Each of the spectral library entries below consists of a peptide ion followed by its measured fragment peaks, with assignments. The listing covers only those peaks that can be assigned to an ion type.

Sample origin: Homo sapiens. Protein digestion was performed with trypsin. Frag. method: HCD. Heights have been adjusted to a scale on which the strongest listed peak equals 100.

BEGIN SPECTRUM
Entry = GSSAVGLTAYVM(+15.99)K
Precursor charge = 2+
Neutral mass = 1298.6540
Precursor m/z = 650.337
  Ion m/z Intensity       Ion
  129.103        91   y1-H2O+
  130.087        43   y1-NH3+
  136.076        30 immonium Y
  145.062        13       b2+
  147.113       100       y1+
  214.083        50   b3-H2O+
  230.151        12 y2-CH4SO+
  275.137        12       a4+
  285.120        77   b4-H2O+
  294.149        46       y2+
  303.131        43       b4+
  384.191        13   b5-H2O+
  393.218        24       y3+
  492.285        12 y4-CH4SO+
  556.280        22       y4+
  563.324        14 y5-CH4SO+
  627.324        12       y5+
  728.369        27       y6+
  834.473        47 y8-CH4SO+
  898.471        50       y8+
  933.545        15 y9-CH4SO+
  997.546        13       y9+
END SPECTRUM
Estimated confidence: very high, 99%

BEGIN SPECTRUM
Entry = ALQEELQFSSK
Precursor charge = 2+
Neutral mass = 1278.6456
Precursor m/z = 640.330
  Ion m/z Intensity       Ion
  101.072        75 immonium Q
  102.056        32 immonium E
  120.081        44 immonium F
  129.103        66   y1-H2O+
  130.087        26   y1-NH3+
  147.113        47       y1+
  157.134       100       a2+
  185.129        41       b2+
  234.146        19       y2+
  313.187        15       b3+
  321.178        32       y3+
  387.152         7  int. QEE
  468.247        40       y4+
  539.267        52  y9-H2O++
  548.269        18      y9++
  578.301         6   y5-H2O+
  579.276        15   y5-NH3+
  596.307        26       y5+
  709.393        27       y6+
  821.409         8   y7-NH3+
  838.435        24       y7+
  949.467         6   y8-H2O+
  950.449         6   y8-NH3+
  967.476        43       y8+
 1078.510        20   y9-NH3+
 1095.532        16       y9+
END SPECTRUM
Estimated confidence: very high, 99%

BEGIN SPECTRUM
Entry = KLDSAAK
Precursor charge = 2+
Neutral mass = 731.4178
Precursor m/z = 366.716
  Ion m/z Intensity       Ion
   60.045         2 immonium S
   84.082       100 immonium K-NH3
   86.097        17 immonium L/I
   88.040         4 immonium D
  101.108         6       a1+
  129.103        58   y1-H2O+
  130.087        22   y1-NH3+
  147.113        39       y1+
  200.140         4   y2-H2O+
  218.151        13       y2+
  256.094         2 int. DSA-H2O
  258.145         2      b5++
  274.104         2  int. DSA
  289.190         1       y3+
  316.151         2  int. LDS
  340.189         1   b3-NH3+
  357.213         1       b3+
  358.205        14 prec-NH3++
  376.221         5       y4+
  444.244         1       b4+
  491.248         9       y5+
  515.277         1       b5+
  568.308         1   b6-H2O+
  586.321         1       b6+
  587.315         3   y6-NH3+
  604.331        14       y6+
END SPECTRUM
Estimated confidence: very high, 99%

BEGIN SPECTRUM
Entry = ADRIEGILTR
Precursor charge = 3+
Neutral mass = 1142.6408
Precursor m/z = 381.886
  Ion m/z Intensity       Ion
   84.045         6 immonium E-H2O
   86.097       100 immonium L/I
   88.040         2 immonium D
  102.056         5 immonium E
  112.088         3 immonium R-NH3
  158.093         3   y1-NH3+
  175.119        15       y1+
  187.072         1       b2+
  195.130         2      y3++
  259.141         3   y2-NH3+
  276.167        12       y2+
  343.173         6       b3+
  371.241         2   y3-H2O+
  372.225         2   y3-NH3+
  389.252        26       y3+
  428.263         1       a4+
  456.256         3       b4+
  479.300         4      y8++
  502.336         3       y4+
  536.810         5      y9++
  557.307         1       a5+
  559.358         6       y5+
  585.298         4       b5+
  614.331         2       a6+
  642.322        15       b6+
  671.380         2   y6-NH3+
  727.412         3       a7+
  755.406         2       b7+
END SPECTRUM
Estimated confidence: very high, 99%

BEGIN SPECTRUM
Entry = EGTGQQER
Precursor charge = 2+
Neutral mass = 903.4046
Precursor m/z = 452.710
  Ion m/z Intensity       Ion
   74.061        43 immonium T
   84.045        42 immonium E-H2O
  101.072        22 immonium Q
  102.056        33       a1+
  112.088        23 immonium R-NH3
  157.109         7   y1-H2O+
  158.092        16   y1-NH3+
  159.077        32       a2+
  169.062        30   b2-H2O+
  175.120       100       y1+
  187.071        16       b2+
  270.109        24   b3-H2O+
  271.637         8  y4-H2O++
  286.149         8   y2-H2O+
  300.640         7  y5-NH3++
  304.162        38       y2+
  327.130        14   b4-H2O+
  344.156         9 int. GTGQ
  350.671        11  y6-H2O++
  379.185        10  y7-H2O++
  415.193        15   y3-NH3+
  432.221        71       y3+
  543.254        19   y4-NH3+
  560.279        22       y4+
  600.274        19   y5-NH3+
  617.302        43       y5+
  757.363         9   y7-H2O+
END SPECTRUM
Estimated confidence: very high, 99%